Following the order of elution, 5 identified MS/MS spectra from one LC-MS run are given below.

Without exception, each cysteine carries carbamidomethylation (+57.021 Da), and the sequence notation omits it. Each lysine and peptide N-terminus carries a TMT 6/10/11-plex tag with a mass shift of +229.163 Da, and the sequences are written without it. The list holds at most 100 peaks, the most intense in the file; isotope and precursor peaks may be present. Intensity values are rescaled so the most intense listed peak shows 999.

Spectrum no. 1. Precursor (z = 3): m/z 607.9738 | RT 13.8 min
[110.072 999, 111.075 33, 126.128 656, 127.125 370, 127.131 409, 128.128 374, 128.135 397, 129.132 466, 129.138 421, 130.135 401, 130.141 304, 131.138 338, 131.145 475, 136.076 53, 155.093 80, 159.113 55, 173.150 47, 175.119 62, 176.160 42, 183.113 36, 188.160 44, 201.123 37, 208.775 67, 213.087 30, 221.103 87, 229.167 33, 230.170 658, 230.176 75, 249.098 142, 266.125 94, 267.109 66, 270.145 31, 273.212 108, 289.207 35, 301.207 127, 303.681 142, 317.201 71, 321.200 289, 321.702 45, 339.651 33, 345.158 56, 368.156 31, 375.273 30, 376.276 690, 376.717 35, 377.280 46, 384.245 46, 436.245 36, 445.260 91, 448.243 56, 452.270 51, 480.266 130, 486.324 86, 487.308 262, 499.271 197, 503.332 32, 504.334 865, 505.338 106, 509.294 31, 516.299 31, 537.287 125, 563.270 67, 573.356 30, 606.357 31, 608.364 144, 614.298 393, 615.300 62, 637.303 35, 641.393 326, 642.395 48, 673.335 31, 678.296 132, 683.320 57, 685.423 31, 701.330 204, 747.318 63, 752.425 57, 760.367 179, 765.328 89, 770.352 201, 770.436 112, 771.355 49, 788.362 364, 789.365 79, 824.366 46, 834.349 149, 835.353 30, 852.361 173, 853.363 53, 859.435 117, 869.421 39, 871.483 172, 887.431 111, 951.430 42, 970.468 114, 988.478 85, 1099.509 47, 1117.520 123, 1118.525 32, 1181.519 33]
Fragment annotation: 110.07 (imm(H)) | 504.33 (y2) | 376.28 (y1) | 230.17 (tag ion) | 126.13 (tag reporter) | 131.15 (tag reporter) | 129.13 (tag reporter) | 129.14 (tag reporter) | 127.13 (tag reporter) | 130.14 (tag reporter) | 128.14 (tag reporter) | 614.30 (b4-CH4SO) | 128.13 (tag reporter) | 127.13 (tag reporter) | 788.36 (b6-CH4SO) | 131.14 (tag reporter) | 641.39 (y3) | 130.14 (tag reporter) | 321.20 (y3 2+) | 487.31 (y2-NH3) | 701.33 (b5-CH4SO) | 499.27 (b3-CH4SO) | 852.36 (b6) | 871.48 (y5) | 834.35 (b6-H2O) | 249.10 (EH-H2O internal) | 678.30 (b4) | 301.21 (b1) | 1117.52 (b9-CH4SO) | 770.44 (y4) | 887.43 (b7-CH4SO) | 273.21 (a1) | 505.34 (y2 isotope) | 266.13 (HQ internal) | 765.33 (b5) | 486.32 (y2-H2O) | 988.48 (b8-CH4SO) | 789.37 (b6-CH4SO isotope) | 563.27 (b3) | 267.11 (EH internal) | 747.32 (b5-H2O) | 615.30 (b4-CH4SO isotope) | 752.43 (y4-H2O) | 448.24 (b2) | 853.36 (b6 isotope) | 642.40 (y3 isotope) | 824.37 (a6) | 377.28 (y1 isotope) | 384.25 (b2-CH4SO) | 321.70 (y3 2+ isotope) | 951.43 (b7) | 201.12 (VT internal) | 183.11 (VT-H2O internal) | 436.25 (y5 2+) | 376.72 (y4-H2O 2+) | 111.08 (imm(H) isotope) | 1181.52 (b9) | 1118.53 (b9-CH4SO isotope) | 368.16 (TEH internal) | 835.35 (b6-H2O isotope)
Potential peptides:
* AM(ox)DDSSVTEHQK (99%)
Modified residues: oxidation on M2 | Formula: C69[13C]8H126N18[15N]2O28S | Error: +0.8 ppm | Explained intensity: 83% | Bond coverage: 11 of 11 | Organism: Homo sapiens

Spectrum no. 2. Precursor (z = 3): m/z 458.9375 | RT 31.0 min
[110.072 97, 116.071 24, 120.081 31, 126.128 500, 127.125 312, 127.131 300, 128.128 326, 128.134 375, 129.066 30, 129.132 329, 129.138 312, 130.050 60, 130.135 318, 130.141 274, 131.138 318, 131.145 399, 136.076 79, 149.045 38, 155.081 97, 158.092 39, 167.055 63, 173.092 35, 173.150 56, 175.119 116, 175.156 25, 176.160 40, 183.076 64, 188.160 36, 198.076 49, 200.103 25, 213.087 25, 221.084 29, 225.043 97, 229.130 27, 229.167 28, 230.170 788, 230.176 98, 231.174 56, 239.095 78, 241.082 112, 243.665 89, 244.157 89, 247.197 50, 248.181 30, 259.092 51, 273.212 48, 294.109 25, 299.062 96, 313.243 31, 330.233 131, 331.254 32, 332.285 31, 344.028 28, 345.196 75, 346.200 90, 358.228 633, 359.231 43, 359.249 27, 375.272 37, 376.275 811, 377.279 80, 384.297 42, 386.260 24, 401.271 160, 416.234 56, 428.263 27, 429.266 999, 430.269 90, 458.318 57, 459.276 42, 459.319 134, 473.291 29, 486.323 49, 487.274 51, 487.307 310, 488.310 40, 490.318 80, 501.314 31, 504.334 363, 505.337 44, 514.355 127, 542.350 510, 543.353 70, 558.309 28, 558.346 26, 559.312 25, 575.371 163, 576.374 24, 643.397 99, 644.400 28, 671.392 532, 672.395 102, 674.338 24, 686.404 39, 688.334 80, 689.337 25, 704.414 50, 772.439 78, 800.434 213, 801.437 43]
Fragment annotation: 429.27 (b2) | 376.28 (y1) | 230.17 (tag ion) | 358.23 (b1) | 671.39 (b4) | 542.35 (b3) | 126.13 (tag reporter) | 131.15 (tag reporter) | 128.13 (tag reporter) | 504.33 (y2) | 129.13 (tag reporter) | 128.13 (tag reporter) | 130.14 (tag reporter) | 131.14 (tag reporter) | 127.13 (tag reporter) | 129.14 (tag reporter) | 487.31 (y2-NH3) | 127.13 (tag reporter) | 130.14 (tag reporter) | 800.43 (b5) | 575.37 (y3) | 401.27 (a2) | 330.23 (a1) | 514.36 (a3) | 241.08 (EE-H2O internal) | 672.40 (b4 isotope) | 643.40 (a4) | 430.27 (b2 isotope) | 244.16 (y2-NH3 2+) | 377.28 (y1 isotope) | 772.44 (a5) | 543.35 (b3 isotope) | 231.17 (tag ion isotope) | 259.09 (EE internal) | 704.41 (y4) | 486.32 (y2-H2O) | 505.34 (y2 isotope) | 801.44 (b5 isotope) | 359.23 (b1 isotope) | 488.31 (y2-NH3 isotope) | 686.40 (y4-H2O) | 644.40 (a4 isotope) | 359.25 (y1-NH3) | 558.35 (y3-NH3) | 200.10 (AQ internal) | 576.37 (y3 isotope)
Potential peptides:
* QALEEAQK (99%)
Modified residues: only the fixed ones | Formula: C54[13C]8H105N13[15N]2O19 | Error: -1.0 ppm | Explained intensity: 79% | Bond coverage: 7 of 7 | Organism: Homo sapiens

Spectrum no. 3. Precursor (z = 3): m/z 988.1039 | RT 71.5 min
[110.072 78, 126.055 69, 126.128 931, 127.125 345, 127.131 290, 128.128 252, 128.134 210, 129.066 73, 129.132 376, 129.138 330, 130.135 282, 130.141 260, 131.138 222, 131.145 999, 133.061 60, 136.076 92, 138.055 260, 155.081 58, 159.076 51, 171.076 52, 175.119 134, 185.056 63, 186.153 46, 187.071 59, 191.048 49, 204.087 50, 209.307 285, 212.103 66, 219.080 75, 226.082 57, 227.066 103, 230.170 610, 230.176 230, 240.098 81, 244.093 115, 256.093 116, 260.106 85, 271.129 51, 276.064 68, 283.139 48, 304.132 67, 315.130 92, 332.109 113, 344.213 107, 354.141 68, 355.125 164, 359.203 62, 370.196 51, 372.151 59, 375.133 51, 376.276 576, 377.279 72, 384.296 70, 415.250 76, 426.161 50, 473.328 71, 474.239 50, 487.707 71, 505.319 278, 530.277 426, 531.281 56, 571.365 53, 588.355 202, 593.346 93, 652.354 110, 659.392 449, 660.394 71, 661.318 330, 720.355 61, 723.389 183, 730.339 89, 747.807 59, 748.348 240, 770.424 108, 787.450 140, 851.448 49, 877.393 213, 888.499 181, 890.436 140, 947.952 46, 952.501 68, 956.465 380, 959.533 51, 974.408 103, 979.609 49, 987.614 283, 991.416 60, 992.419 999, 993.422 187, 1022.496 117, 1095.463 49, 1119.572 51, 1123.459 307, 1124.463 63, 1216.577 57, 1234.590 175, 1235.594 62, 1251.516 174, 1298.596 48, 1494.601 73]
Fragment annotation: 992.42 (b7) | 131.15 (tag reporter) | 126.13 (tag reporter) | 230.17 (tag ion) | 376.28 (y1) | 659.39 (y4-CH4SO) | 530.28 (b3) | 129.13 (tag reporter) | 127.13 (tag reporter) | 129.14 (tag reporter) | 661.32 (b4) | 1123.46 (b8) | 127.13 (tag reporter) | 130.14 (tag reporter) | 505.32 (y2) | 130.14 (tag reporter) | 128.13 (tag reporter) | 748.35 (b5) | 131.14 (tag reporter) | 877.39 (b6) | 128.13 (tag reporter) | 588.36 (y3-CH4SO) | 993.42 (b7 isotope) | 723.39 (y4) | 888.50 (y6-CH4SO) | 1234.59 (y9-CH4SO) | 1251.52 (b9) | 787.45 (y5-CH4SO) | 332.11 (SED internal) | 652.35 (y3) | 344.21 (b1) | 974.41 (b7-H2O) | 315.13 (QDA internal) | 730.34 (b5-H2O) | 415.25 (b2) | 1494.60 (b11) | 377.28 (y1 isotope) | 660.39 (y4-CH4SO isotope) | 952.50 (y6) | 1124.46 (b8 isotope) | 1235.59 (y9-CH4SO isotope) | 720.36 (a5) | 372.15 (QQD internal) | 531.28 (b3 isotope) | 959.53 (y7-CH4SO) | 1119.57 (y8-CH4SO) | 375.13 (DMQ internal) | 851.45 (y5) | 1095.46 (a8) | 1298.60 (y9)
Potential peptides:
* NADMSEDMQQDAVDCATQAM(ox)EK (99%)
Modified residues: oxidation on M20 | Formula: C111[13C]8H194N30[15N]2O47S4 | Error: +1.1 ppm | Explained intensity: 71% | Bond coverage: 17 of 21 | Organism: Homo sapiens

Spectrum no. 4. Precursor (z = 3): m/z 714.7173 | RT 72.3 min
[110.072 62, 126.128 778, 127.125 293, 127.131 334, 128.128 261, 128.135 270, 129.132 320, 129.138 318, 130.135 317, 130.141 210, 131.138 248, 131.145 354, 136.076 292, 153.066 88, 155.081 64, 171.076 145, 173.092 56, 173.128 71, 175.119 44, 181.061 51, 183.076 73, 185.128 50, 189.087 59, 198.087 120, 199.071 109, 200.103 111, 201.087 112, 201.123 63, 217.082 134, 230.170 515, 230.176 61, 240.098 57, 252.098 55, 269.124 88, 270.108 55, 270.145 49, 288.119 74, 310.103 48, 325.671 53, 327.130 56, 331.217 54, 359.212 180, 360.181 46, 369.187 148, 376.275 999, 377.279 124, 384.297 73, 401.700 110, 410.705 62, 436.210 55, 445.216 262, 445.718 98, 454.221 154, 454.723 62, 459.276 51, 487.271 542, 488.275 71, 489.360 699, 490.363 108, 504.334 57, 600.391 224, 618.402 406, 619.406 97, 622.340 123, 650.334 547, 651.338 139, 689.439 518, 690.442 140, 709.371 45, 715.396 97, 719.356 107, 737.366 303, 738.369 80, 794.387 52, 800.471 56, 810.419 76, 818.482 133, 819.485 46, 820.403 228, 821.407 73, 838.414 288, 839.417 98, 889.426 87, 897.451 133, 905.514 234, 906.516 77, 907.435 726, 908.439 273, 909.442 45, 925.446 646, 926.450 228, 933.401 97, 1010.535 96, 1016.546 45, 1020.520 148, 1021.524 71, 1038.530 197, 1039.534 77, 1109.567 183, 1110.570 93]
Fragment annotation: 376.28 (y1) | 126.13 (tag reporter) | 907.44 (b6-H2O) | 489.36 (y2) | 925.45 (b6) | 650.33 (b3) | 487.27 (b2) | 689.44 (y4) | 230.17 (tag ion) | 618.40 (y3) | 131.15 (tag reporter) | 127.13 (tag reporter) | 129.13 (tag reporter) | 129.14 (tag reporter) | 130.14 (tag reporter) | 737.37 (b4) | 127.13 (tag reporter) | 136.08 (imm(Y)) | 838.41 (b5) | 908.44 (b6-H2O isotope) | 128.14 (tag reporter) | 128.13 (tag reporter) | 131.14 (tag reporter) | 905.51 (y6) | 820.40 (b5-H2O) | 926.45 (b6 isotope) | 600.39 (y3-H2O) | 130.14 (tag reporter) | 1038.53 (b7) | 1109.57 (b8) | 359.21 (b1) | 1020.52 (b7-H2O) | 171.08 (ST-H2O internal) | 690.44 (y4 isotope) | 651.34 (b3 isotope) | 217.08 (SE internal) | 897.45 (a6) | 818.48 (y5) | 377.28 (y1 isotope) | 622.34 (a3) | 201.09 (EA internal) | 200.10 (AQ internal) | 199.07 (SE-H2O internal) | 490.36 (y2 isotope) | 719.36 (b4-H2O) | 839.42 (b5 isotope) | 619.41 (y3 isotope) | 1010.54 (a7) | 1110.57 (b8 isotope) | 738.37 (b4 isotope) | 906.52 (y6 isotope) | 1039.53 (b7 isotope) | 810.42 (a5) | 288.12 (SEA internal) | 183.08 (EA-H2O internal) | 821.41 (b5-H2O isotope) | 1021.52 (b7-H2O isotope) | 488.28 (b2 isotope) | 173.13 (SL-CO internal) | 201.12 (SL internal) | 189.09 (ST internal) | 173.09 (EA-CO internal) | 800.47 (y5-H2O) | 270.11 (SEA-H2O internal) | 331.22 (a1) | 459.28 (a2) | 185.13 (LA internal) | 819.49 (y5 isotope) | 709.37 (a4) | 1016.55 (y7-NH3) | 909.44 (b6-H2O 2nd isotope)
Potential peptides:
* EQYSTSLAQSEAELK (99%)
Modified residues: only the fixed ones | Formula: C87[13C]8H154N20[15N]2O33 | Error: +2.0 ppm | Explained intensity: 87% | Bond coverage: 14 of 14 | Organism: Homo sapiens

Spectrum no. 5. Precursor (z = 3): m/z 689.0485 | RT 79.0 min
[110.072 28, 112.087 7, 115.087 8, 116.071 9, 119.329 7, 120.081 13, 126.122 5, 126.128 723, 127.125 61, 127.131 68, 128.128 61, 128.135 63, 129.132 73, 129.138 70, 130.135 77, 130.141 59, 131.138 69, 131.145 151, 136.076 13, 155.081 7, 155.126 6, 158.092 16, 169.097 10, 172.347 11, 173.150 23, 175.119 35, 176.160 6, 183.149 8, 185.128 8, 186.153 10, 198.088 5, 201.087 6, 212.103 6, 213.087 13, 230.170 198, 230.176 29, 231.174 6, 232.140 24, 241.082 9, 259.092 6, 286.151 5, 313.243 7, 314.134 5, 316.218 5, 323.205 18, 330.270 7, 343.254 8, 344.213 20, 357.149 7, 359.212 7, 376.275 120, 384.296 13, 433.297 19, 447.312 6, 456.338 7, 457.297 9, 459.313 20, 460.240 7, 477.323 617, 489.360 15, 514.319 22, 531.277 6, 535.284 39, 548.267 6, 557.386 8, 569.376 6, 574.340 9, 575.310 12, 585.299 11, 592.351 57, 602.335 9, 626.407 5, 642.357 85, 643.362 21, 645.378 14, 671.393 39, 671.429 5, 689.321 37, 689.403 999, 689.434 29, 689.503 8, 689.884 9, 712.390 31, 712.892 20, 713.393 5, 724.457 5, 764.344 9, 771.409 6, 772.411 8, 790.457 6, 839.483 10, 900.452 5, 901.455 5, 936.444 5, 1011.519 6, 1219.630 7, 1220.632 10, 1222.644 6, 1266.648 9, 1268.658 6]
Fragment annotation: 126.13 (tag reporter) | 230.17 (tag ion) | 131.15 (tag reporter) | 642.36 (y6) | 130.14 (tag reporter) | 129.13 (tag reporter) | 129.14 (tag reporter) | 131.14 (tag reporter) | 127.13 (tag reporter) | 128.14 (tag reporter) | 128.13 (tag reporter) | 127.13 (tag reporter) | 130.14 (tag reporter) | 175.12 (y1) | 712.39 (b11 2+) | 232.14 (y2) | 514.32 (b3) | 643.36 (y6 isotope) | 344.21 (b1) | 712.89 (b11 2+ isotope) | 158.09 (y1-NH3) | 839.48 (b6) | 457.30 (b2) | 112.09 (imm(R-NH3)) | 231.17 (tag ion isotope) | 126.12 (tag reporter) | 316.22 (a1) | 713.39 (b11 2+ 2nd isotope) | 724.46 (b5)
Potential peptides:
* NLGPLDREAIDPALEGR (90%)
Modified residues: only the fixed ones | Formula: C86[13C]4H150N25[15N]O29 | Error: +3.4 ppm | Explained intensity: 44% | Bond coverage: 8 of 16 | Organism: Homo sapiens

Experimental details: Species of origin: Homo sapiens. Conditions of this sample: run type: fraction series; material: cells; fraction: 2. Proteins were digested with trypsin. Peptides were fragmented with HCD and the spectra were recorded on Q Exactive HF.